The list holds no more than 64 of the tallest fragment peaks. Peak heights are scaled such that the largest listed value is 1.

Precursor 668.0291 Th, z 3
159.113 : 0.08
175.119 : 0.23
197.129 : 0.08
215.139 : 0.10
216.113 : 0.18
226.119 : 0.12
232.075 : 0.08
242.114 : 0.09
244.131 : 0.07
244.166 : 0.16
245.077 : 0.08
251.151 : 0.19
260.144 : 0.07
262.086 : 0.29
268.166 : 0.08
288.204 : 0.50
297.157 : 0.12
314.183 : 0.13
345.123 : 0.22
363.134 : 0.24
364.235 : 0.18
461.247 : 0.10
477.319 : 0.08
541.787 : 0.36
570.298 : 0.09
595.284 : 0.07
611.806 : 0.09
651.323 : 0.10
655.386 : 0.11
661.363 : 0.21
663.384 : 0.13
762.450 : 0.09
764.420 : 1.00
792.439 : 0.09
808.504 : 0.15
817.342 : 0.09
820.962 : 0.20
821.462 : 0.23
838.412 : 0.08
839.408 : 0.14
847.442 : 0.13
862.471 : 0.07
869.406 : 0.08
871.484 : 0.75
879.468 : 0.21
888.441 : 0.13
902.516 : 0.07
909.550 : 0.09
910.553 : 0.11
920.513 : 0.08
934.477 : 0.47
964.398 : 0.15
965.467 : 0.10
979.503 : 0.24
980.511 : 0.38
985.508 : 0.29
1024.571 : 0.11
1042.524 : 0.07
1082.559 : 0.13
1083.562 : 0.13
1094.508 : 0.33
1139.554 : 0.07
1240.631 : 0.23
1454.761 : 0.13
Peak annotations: 244.166 -> y2, 985.508 -> y9, 1082.559 -> y10, 541.787 -> y10 2+, 1240.631 -> y12, 251.151 -> b2, 364.235 -> b3, 477.319 -> b4, 663.384 -> b5, 762.450 -> b6, 920.513 -> b8, 611.806 -> y12-H2O 2+, 902.516 -> b8-H2O, 1083.562 -> y10 13C
Call: LHIIE(cam)VGTPPTGNQPFPK, probable
Modified residues: carbamidomethylation on E5 | Calculated monoisotopic mass: 2001.0684 Da | Share of listed intensity explained: 19% | Bonds covered: 8 of 17 | From protein: Clathrin heavy chain 1 (CLTC, Q00610) | Location: 228-245 | Protein's organism: Homo sapiens

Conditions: The sample was sourced from Homo sapiens. Experimental condition: strain: HEK-293T; material: cells; genotype: Flag empty vector; treatment: anti-Flag immunoprecipitation; time: 48 h after transfection; extract: Flag M2-agarose pull-down, SDS-PAGE. Digestion protease: trypsin. Instrument: Orbitrap Fusion Lumos; fragmentation: HCD.